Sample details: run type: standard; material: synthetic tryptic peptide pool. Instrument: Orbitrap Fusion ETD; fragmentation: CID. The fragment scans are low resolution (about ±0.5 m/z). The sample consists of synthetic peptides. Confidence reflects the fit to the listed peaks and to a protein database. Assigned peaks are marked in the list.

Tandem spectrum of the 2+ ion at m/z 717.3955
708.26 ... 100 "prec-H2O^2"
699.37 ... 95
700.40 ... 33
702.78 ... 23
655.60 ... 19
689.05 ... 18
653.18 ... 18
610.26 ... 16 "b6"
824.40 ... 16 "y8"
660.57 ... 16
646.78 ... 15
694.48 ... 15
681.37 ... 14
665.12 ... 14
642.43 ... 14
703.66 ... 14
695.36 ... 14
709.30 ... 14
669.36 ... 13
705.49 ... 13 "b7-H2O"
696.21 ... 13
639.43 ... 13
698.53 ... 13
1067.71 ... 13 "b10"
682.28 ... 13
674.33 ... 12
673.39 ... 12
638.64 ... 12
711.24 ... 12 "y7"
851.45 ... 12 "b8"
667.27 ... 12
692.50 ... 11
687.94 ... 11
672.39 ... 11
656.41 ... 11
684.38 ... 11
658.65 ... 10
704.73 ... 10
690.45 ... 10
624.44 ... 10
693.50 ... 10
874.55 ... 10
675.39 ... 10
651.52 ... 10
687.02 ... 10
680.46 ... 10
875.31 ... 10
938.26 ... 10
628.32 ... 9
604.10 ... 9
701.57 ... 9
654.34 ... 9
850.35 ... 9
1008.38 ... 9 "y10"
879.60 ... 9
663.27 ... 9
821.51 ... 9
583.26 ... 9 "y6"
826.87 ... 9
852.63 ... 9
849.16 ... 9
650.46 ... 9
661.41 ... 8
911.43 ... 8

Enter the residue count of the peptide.
Residues: 14.

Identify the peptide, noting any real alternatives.
  AQILALLKSESSSS - 0.99